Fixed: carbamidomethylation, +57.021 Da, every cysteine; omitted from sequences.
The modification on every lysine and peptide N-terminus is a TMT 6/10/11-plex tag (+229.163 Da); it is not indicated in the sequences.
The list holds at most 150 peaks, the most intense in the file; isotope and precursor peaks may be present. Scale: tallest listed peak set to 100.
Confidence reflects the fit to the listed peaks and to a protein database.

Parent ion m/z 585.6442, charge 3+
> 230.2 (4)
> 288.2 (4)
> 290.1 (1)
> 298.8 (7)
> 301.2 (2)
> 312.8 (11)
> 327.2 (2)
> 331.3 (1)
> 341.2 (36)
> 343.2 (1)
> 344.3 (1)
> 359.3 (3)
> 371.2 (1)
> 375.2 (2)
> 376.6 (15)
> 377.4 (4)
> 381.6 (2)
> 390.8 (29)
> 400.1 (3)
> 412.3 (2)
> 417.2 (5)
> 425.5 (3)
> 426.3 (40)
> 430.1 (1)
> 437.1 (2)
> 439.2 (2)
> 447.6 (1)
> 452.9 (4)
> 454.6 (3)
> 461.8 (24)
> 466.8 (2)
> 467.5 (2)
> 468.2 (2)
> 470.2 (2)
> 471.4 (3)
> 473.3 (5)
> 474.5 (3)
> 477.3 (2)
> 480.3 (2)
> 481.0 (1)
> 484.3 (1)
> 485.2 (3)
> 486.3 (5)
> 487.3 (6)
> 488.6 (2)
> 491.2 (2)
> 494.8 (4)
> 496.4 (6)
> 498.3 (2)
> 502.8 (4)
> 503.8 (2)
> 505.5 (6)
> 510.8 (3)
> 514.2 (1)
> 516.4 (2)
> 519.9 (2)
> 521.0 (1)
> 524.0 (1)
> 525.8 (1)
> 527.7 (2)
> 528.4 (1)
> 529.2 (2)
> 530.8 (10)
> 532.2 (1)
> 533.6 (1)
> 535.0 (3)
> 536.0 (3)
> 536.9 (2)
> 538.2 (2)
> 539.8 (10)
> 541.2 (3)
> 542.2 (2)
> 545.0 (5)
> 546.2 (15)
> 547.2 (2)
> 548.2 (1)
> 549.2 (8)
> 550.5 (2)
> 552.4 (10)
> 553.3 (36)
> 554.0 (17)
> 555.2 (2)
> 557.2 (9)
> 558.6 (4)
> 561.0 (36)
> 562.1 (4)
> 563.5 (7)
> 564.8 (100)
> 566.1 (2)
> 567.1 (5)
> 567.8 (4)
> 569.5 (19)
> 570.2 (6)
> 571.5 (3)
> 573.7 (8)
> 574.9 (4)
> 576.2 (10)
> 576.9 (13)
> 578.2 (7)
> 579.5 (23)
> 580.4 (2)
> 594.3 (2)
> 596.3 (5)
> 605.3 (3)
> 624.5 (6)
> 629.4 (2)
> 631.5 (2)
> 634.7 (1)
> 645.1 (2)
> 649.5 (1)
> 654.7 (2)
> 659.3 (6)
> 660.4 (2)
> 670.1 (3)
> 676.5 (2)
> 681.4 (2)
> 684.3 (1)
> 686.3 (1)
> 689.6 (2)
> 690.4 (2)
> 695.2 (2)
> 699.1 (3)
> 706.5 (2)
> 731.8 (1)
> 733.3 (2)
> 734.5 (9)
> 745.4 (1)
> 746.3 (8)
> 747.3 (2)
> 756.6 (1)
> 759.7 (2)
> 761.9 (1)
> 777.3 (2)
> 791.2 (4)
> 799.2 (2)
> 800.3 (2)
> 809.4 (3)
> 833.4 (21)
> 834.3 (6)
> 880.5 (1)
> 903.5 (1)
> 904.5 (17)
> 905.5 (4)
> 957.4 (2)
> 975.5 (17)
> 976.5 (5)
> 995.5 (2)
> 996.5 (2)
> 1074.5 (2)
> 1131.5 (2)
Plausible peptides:
  EQHGVAASSLEELR 99%
Chemical formula: C71[13C]4H124N21[15N]O26 | Intensity explained: 35% | Cleavages seen: 10 of 13 | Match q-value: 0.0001 | Protein's organism: Rattus norvegicus | Order taken from the database: E1-Q2, L13-R14
Assigned peaks: 288.2 (y2), 312.8 (b3++), 341.2 (b4++), 390.8 (b5++), 426.3 (b6++), 461.8 (b7++), 487.3 (b2), 539.8 (b9-H2O++), 546.2 (y4), 547.2 (y4 isotope), 557.2 (y11-H2O++), 579.5 (p-H2O+++), 605.3 (b10++), 659.3 (y5), 660.4 (y5 isotope), 734.5 (b12++), 746.3 (y6), 747.3 (y6 isotope), 833.4 (y7), 834.3 (y7 isotope), 904.5 (y8), 975.5 (y9), 976.5 (y9 isotope), 1074.5 (y10)

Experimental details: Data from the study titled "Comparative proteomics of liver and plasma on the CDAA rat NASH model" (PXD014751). The sample derives from Rattus norvegicus. Experimental condition: strain: Han Wistar (RjHan:WI); time: 12 weeks on diet; diet: CDAA and CSAA animals mixed in one TMT plex. Digestion of the proteins employed trypsin. The spectra come from Orbitrap Fusion Lumos, and fragmentation was by CID. Fragment m/z values are accurate only to about 0.5.